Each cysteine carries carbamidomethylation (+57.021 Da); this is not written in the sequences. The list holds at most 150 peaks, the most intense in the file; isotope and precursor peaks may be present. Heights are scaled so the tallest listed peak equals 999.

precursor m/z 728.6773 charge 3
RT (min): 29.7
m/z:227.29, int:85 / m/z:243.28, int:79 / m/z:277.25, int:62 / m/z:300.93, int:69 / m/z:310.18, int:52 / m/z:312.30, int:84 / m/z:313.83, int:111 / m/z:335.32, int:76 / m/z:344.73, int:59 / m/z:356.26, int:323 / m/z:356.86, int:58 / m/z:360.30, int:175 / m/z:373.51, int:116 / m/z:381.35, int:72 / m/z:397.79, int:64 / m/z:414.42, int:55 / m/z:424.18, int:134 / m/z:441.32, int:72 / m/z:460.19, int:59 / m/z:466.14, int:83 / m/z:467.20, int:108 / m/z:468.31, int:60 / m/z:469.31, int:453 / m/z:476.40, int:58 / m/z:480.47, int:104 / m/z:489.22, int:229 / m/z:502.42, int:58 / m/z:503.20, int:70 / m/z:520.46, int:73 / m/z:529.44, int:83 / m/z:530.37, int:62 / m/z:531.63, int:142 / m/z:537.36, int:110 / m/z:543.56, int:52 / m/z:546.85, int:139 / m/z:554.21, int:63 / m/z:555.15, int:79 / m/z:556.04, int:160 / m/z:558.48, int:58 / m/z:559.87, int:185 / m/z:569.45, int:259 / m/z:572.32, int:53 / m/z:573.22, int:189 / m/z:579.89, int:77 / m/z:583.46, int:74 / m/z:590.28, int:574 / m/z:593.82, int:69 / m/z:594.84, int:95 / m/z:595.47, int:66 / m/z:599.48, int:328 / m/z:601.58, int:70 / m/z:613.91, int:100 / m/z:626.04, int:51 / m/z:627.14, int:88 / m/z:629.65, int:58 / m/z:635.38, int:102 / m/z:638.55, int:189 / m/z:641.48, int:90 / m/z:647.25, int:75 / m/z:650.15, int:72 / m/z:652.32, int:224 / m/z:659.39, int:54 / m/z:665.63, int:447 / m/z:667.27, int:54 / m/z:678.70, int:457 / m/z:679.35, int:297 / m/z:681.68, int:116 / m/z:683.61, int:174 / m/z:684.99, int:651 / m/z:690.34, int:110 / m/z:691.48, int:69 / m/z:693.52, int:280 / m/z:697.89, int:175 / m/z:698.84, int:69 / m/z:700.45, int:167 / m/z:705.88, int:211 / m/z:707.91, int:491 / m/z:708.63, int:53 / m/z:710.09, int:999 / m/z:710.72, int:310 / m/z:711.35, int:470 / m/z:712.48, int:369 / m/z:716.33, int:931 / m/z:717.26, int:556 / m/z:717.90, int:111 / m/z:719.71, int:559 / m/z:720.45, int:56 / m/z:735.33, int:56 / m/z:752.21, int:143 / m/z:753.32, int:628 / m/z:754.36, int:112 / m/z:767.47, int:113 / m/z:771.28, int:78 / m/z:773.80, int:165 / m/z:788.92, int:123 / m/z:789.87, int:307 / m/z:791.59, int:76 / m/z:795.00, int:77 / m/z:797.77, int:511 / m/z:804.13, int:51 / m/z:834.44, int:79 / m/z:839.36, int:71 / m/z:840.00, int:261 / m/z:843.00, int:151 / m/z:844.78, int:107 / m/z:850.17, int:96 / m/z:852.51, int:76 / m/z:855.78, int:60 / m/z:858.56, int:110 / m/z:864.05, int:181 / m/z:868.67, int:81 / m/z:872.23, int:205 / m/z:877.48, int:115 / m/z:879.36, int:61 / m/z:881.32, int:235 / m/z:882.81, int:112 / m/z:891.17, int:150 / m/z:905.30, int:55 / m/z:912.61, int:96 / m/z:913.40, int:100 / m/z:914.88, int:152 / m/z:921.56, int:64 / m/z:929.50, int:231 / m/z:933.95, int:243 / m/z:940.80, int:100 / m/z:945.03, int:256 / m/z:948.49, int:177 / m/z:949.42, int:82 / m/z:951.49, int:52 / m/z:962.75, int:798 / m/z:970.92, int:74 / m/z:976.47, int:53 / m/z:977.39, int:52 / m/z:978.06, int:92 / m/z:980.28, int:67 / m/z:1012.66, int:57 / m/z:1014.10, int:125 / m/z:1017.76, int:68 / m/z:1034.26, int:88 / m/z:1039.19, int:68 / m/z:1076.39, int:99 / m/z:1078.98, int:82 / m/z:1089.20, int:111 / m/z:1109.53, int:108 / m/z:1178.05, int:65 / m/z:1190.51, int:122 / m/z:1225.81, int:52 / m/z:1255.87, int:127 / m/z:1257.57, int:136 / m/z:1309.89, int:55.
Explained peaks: y3 (360.30), y4 (489.22), y5 (590.28), y6 (753.32), y7 (881.32), y16^2 (970.92), b6 (554.21), b10 (1076.39), b11 (1190.51), b12^2 (652.32), b13^2 (716.33), b14^2 (797.77), b17^2 (948.49), y5-18 (572.32), y5-17 (573.22), y6-18 (735.33), y8-18 (976.47), y6 13C (754.36)
First choice: GDAPGRYDIMNLQYTEANR (almost certain)
Formula: C92H142N28O32S; Monoisotopic mass: 2183.0066 Da; Error: +1.6 ppm; Explained intensity: 19%

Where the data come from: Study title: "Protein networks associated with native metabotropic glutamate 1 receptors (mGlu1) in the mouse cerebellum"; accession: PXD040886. Taxonomy: Mus musculus. Proteins were digested with trypsin. MS instrument: LTQ Orbitrap | fragmentation: CID. The fragment scans are low resolution (about ±0.5 m/z).